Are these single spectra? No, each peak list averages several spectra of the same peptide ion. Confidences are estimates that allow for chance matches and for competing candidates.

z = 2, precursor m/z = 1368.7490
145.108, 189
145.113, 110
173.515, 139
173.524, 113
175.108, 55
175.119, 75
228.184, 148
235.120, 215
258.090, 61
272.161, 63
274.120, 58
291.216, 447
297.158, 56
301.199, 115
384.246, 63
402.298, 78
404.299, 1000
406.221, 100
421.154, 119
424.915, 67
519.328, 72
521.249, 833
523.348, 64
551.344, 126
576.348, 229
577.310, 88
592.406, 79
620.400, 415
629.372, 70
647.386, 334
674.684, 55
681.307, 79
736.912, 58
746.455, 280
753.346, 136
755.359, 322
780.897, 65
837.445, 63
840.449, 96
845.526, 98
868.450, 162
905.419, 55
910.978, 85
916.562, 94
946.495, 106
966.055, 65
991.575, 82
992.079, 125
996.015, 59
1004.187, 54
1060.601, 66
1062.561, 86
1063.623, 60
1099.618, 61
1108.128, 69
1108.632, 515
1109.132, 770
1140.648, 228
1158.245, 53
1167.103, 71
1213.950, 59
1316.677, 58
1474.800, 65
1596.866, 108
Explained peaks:
- 291.216: y1
- 404.299: y2
- 519.328: y3
- 576.348: y4
- 647.386: y5
- 746.455: y6
- 845.526: y7
- 916.562: y8
- 1063.623: y9
- 1596.866: y13
- 991.575: y15^2+
- 1108.632: y17^2+
- 406.221: b2
- 521.249: b3
- 755.359: b5
- 868.450: b6
- 1140.648: b7
- 780.897: b10^2+
- 837.445: b11^2+
- 910.978: b12^2+
- 946.495: b13^2+
- 996.015: b14^2+
- 1167.103: b18^2+
- 629.372: y5-18
- 1099.618: y17-18^2+
- 840.449: a6
- 235.120: internal PH
- 258.090: internal PC[Carbamidomethyl]
- 421.154: internal PC[Carbamidomethyl]Y
- 523.348: internal HLK[iTRAQ4plex]
- 620.400: internal PHLK[iTRAQ4plex]
- 681.307: internal PC[Carbamidomethyl]YLF
- 145.108: tag ion
- 992.079: y15^2+ M+1
- 1109.132: y17^2+ M+1
Best hit: [iTRAQ4plex]-FNDPHLK[iTRAQ4plex]PC[Carbamidomethyl]YLFAVVAGDLK[iTRAQ4plex] (99%)
Mods: an iTRAQ 4-plex tag on the N-terminus, an iTRAQ 4-plex tag on K7, carbamidomethylation on C9 and an iTRAQ 4-plex tag on K20
Calculated mass: 2735.4834 Da
Organism: Plasmodium falciparum
Residues whose order the peaks leave open: F1-N2, P4-H5, P8-Y10

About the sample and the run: This one is from Plasmodium falciparum. Method used for fragmentation: HCD.